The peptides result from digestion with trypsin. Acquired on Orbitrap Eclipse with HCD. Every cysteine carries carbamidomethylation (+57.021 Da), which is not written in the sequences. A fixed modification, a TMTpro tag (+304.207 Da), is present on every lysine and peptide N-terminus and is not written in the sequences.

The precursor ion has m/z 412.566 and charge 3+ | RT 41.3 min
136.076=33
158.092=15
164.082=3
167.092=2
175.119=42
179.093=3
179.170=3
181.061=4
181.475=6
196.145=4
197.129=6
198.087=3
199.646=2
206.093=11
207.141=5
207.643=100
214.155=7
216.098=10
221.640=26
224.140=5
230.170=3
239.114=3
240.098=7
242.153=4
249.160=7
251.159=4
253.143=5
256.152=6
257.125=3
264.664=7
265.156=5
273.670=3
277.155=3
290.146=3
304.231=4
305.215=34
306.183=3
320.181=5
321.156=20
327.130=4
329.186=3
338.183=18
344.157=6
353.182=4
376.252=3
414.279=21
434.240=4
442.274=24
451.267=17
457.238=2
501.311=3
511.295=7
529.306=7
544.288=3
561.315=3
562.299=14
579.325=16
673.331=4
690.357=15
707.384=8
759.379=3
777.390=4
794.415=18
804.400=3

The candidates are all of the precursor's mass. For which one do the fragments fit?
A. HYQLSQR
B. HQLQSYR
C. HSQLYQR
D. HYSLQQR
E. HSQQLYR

The peptide is HSQQLYR (E). Matching the b and y ions to the spectrum gives 4 for A, 5 for B, 9 for C, 4 for D and 11 for E.

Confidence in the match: high
Matched peaks: y1 175.119; intact tag 305.215; Y immonium 136.076; b1++ 221.640; b1 442.274; a1 414.279; y2-NH3 321.156; y2 338.183; y6 794.415; y3 451.267; y4 579.325; y5-NH3 690.357; y1-NH3 158.092; y4-NH3 562.299; internal SQ 216.098; y5 707.384; internal LY-CO 249.160; b2 529.306; b2-H2O 511.295; internal SQQ 344.157; b2-H2O++ 256.152; b3-H2O++ 320.181; b2++ 265.156; y3-NH3 434.240; y6-NH3 777.390; b3++ 329.186; y4-H2O 561.315; a2 501.311; internal SQ-H2O 198.087; internal LY 277.155; internal QQ 257.125; internal SQQL 457.238